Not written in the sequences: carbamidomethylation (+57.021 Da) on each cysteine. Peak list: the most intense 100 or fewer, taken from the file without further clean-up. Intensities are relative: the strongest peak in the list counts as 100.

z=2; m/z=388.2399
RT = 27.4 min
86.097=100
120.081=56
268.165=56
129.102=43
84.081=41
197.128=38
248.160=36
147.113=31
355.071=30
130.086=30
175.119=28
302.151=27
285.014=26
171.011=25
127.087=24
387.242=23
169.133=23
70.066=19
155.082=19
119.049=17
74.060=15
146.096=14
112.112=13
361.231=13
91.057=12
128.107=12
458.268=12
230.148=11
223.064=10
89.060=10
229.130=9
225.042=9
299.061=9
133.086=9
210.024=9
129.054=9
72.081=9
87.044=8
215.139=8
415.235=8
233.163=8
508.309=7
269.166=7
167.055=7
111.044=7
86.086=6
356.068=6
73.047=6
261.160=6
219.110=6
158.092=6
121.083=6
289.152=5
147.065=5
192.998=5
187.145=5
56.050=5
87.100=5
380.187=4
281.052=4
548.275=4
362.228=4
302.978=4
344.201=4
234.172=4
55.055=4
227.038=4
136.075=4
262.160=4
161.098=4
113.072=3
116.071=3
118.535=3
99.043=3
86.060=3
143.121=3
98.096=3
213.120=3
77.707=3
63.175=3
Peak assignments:
74.060 → immonium T
84.081 → immonium K-NH3
86.097 → immonium L/I
87.100 → immonium L/I M+1
112.112 → a1
120.081 → immonium F
121.083 → immonium F M+1
129.102 → y1-H2O
130.086 → y1-NH3
147.113 → y1
169.133 → a2
197.128 → b2
230.148 → y2-H2O
248.160 → y2
268.165 → b3
269.166 → b3 M+1
415.235 → b4
508.309 → y4
Call: [Delta:H(2)C(2)]-LGAFITK
Match confidence: highly likely
Precursor mass error: +1.6 ppm
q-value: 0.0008
Protein: Regulating synaptic membrane exocytosis protein 1 (Rims1, Q99NE5)
Residues: 466-472
Stretches of unproven order: L1-G2

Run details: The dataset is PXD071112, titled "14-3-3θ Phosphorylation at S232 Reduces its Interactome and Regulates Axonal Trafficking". Species: Mus musculus. The sample: material: cerebral cortex; genotype: 14-3-3θ S232A knock-in; sex: male; time: 3 months of age; extract: anti-14-3-3θ immunoprecipitation. Proteolytic enzyme: trypsin. Precursors were fragmented using HCD; instrument: LTQ Orbitrap Velos.